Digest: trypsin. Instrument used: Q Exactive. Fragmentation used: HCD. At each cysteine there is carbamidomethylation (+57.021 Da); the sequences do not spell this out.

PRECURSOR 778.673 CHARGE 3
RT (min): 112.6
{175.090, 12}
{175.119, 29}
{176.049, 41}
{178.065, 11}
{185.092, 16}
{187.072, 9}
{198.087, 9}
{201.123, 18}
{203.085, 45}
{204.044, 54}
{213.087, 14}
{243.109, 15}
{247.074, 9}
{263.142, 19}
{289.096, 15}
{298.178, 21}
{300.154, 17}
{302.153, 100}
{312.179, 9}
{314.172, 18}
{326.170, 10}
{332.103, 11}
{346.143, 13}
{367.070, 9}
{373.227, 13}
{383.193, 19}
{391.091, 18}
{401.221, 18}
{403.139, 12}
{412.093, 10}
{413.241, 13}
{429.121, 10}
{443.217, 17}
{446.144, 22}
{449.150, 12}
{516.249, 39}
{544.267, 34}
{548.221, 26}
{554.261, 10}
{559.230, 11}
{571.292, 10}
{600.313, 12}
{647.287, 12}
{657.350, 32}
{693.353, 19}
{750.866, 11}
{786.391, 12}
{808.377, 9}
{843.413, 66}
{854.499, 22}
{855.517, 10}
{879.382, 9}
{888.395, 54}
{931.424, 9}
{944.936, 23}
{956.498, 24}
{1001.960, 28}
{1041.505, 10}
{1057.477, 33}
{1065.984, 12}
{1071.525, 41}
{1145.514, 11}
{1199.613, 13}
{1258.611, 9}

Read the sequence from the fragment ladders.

The 3+ precursor ion, m/z 778.673, has neutral mass 2332.997 Da.

y ladder, read from the C-terminal end, beginning with water plus a proton (19.018):
y1 175.119: +156.101 = R
y2 312.179: +137.060 = H
y3 443.217: +131.038 = M
y4 544.267: +101.050 = T
y5 657.350: +113.083 = L/I
y6 786.391: +129.041 = E
y7 843.413: +57.022 = G
y8 956.498: +113.085 = L/I
y9 1071.525: +115.027 = D
y10 1199.613: +128.088 = K
From the final y ion to the whole peptide (MH+): 1134.39 = residues not identified by this step

b ladder (N-terminus first), start = proton (1.007):
b1 204.044: +203.037 = C(+57.02) with the terminal +43.01
b2 332.103: +128.059 = Q
b3 446.144: +114.041 = N
b4 559.230: +113.086 = L/I

Given the precursor mass, the b ion at 559.230 and the y ion at 1199.613 break bonds that are 576.17 apart: residues not identified by this step

What the steps support is (carb)-CQNL(576.17 Da)KDLGELTMHR; they leave the rest open. L = Leu or Ile.

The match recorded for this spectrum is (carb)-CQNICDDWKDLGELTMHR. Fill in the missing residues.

C(cam)DDW accounts for the 576.17 gap (calc. 576.164).
Whole peptide: calculated 2332.999 Da, measured 2332.997.

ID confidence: 0.90
Fragment ions: 843.413 y7; 888.395 y14²⁺; 204.044 b1; 1071.525 y9; 176.049 a1; 544.267 y4; 1057.477 y17-NH3²⁺; 657.350 y5; 175.119 y1; 1001.960 y16²⁺; 956.498 y8; 944.936 y15²⁺; 446.144 b3; 693.353 y11²⁺; 391.091 int CDD; 300.154 int LGE; 443.217 y3; 243.109 int QN; 413.241 int LGEL; 1199.613 y10; 600.313 y10²⁺; 786.391 y6; 1065.984 y17²⁺; 750.866 y12²⁺; 559.230 b4; 332.103 b2; 429.121 b3-NH3; 808.377 y13²⁺; 879.382 y14-H2O²⁺; 312.179 y2; 187.072 int GE